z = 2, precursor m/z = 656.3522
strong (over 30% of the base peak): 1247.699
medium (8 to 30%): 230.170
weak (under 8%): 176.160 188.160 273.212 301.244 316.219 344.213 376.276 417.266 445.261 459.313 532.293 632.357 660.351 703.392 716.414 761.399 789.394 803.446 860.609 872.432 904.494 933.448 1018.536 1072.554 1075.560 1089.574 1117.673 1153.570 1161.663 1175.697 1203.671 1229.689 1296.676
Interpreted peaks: 376.276 [y1], 344.213 [b1], 445.261 [b2], 532.293 [b3], 660.351 [b4], 789.394 [b5], 459.313 [y2-CH4SO], 716.414 [y4-CH4SO], 803.446 [y5-CH4SO], 904.494 [y6-CH4SO], 872.432 [b6-CH4SO], 316.219 [a1], 417.266 [a2], 632.357 [a4], 761.399 [a5], 230.170 [cleaved tag]
Best candidate: (+229.16)-NTSQEM(+15.99)K(+229.16)
Posterior probability: 0.90
Alternative assignments: none found
PTMs: a TMT 6/10/11-plex tag on the N-terminus, oxidation on M6 and a TMT 6/10/11-plex tag on K7
Mass error: -0.6 ppm
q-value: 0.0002

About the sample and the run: The biological source of the sample is Staphylococcus aureus. The digest was prepared with trypsin. The spectra were recorded on Q Exactive.